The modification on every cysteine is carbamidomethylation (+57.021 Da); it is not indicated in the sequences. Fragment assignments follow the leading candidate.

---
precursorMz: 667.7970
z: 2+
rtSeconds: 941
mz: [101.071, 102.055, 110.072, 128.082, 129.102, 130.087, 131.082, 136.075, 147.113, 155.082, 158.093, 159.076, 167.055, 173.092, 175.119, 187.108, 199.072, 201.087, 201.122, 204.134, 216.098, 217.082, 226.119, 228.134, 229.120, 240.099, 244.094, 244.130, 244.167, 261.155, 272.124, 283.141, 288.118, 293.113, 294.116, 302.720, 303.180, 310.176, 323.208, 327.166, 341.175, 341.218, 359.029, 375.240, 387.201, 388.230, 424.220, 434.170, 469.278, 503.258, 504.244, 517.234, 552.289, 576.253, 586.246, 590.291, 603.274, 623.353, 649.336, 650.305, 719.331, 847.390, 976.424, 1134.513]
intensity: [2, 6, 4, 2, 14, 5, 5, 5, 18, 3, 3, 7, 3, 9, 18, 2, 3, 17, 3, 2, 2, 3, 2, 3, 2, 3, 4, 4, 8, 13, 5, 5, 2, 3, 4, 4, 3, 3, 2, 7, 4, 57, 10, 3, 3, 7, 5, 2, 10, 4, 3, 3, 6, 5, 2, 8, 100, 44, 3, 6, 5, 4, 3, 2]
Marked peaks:
y1 +R 175.119
y4 +GGV 388.230
y5 +N[Deamidated] 503.258
y6 +S 590.291
y7 +E 719.331
y8 +Q 847.390
b2 +AE 201.087
b3 +A 272.124
y1-NH3 158.093
a2 173.092
a3 244.130
imm Q 101.071
imm E 102.055
Ranking:
- AEASEQESN[Deamidated]GGVR - almost certain, 99%
Modified residues: deamidation on N9; Intensity explained: 18%; Cleavages seen: 8 of 12; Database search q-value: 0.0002; Protein: dolichyl-P-Man:Man5GlcNAc2-PP-dolichol alpha-1,3-mannosyltransferase (algn-3, E5QCI3); Location: 616-628; Observed mass: 1333.579 Da; Residues the ladder does not order: A1-E2, S4-E5, G10-V12

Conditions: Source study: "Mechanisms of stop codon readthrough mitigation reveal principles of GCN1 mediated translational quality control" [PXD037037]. Species in the dataset: Caenorhabditis elegans and Homo sapiens. The protease used was trypsin. Run on Q Exactive HF, fragmented with HCD.